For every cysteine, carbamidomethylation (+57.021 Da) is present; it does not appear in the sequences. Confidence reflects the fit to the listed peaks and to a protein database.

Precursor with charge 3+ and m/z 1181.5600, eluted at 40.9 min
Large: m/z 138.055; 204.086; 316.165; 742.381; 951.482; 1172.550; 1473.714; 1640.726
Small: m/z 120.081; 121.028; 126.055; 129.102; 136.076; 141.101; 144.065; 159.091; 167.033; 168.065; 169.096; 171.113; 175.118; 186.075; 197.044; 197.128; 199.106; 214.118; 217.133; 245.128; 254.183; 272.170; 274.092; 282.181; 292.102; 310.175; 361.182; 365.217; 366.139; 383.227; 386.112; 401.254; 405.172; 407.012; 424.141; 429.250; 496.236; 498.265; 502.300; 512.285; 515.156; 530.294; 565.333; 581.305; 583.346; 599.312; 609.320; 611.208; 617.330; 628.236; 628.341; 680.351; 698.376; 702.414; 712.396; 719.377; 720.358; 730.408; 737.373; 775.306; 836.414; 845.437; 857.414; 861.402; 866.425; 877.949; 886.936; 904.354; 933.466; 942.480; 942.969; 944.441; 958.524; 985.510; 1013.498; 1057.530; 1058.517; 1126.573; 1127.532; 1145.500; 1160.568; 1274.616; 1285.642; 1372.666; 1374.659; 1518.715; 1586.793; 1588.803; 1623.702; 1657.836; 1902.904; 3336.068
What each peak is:
175.118 → y1 +R
361.182 → y3 +GE
628.341 → y6 +PGL
742.381 → y7 +N
857.414 → y8 +D
944.441 → y9 +S
1057.530 → y10 +L
1172.550 → y11 +D
1285.642 → y12 +L
1372.666 → y13 +S
1473.714 → y14 +T
1586.793 → y15 +L
1657.836 → y16 +A
877.949 → y17++ +P
951.482 → y18++ +F
942.480 → y18-H2O++
942.969 → y18-NH3++
141.101 → int. PA-CO
169.096 → int. PA
171.113 → int. GL
217.133 → int. FP-CO
245.128 → int. FP
282.181 → int. PAL
316.165 → int. PAF
383.227 → int. PALT
429.250 → int. FPAL
583.346 → int. PALTSL
120.081 → imm F
Peptide call: AQAHSPAFSCEQVRAFPALTSLDLSDNPGLGER selected as M+1 (0.40); or AQ(deam)AHSPAFSCEQVRAFPALTSLDLSDNPGLGER (0.30); or AQAHSPAFSCEQ(deam)VRAFPALTSLDLSDNPGLGER (0.20)
From protein: Monocyte differentiation antigen CD14 (CD14, P08571)
Protein's organism: Homo sapiens
Precursor neutral mass: 3541.658 Da (M+1 peak)

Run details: Sampled organism(s): Homo sapiens. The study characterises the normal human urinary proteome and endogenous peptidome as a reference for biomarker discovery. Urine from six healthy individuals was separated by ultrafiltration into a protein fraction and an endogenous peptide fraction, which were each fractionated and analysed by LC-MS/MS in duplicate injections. Conditions of this sample: material: urine; clinical group: healthy; extract: protein fraction (ultrafiltration retentate, digested); fraction: fraction 3-5; method: LC-MS/MS, Q Exactive. MS2 fragmentation method: HCD.